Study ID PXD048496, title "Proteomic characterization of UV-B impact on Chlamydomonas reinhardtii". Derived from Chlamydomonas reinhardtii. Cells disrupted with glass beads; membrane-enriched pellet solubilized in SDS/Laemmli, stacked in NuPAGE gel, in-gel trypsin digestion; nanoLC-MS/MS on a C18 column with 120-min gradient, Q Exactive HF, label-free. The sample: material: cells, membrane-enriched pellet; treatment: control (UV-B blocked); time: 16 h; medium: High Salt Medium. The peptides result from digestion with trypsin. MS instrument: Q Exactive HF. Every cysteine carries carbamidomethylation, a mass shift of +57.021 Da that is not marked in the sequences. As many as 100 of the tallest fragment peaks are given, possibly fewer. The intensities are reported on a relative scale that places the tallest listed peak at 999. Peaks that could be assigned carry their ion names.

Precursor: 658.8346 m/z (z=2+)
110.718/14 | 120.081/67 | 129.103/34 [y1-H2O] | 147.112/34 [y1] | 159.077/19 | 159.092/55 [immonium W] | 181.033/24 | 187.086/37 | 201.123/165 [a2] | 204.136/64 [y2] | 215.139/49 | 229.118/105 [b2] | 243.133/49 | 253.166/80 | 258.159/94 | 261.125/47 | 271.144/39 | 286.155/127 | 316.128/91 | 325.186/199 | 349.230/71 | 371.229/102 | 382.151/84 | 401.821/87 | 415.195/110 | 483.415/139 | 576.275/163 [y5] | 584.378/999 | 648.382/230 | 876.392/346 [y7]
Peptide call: DLLVNWWGEGK
Conf.: 99%
Chemical formula: C62H89N15O17; Monoisotopic mass: 1315.6561 Da; Precursor mass error: -1.1 ppm; Bond coverage: 5 of 10; Residues the ladder does not order: D1-L2, L3-V4, N5-W6, W7-E9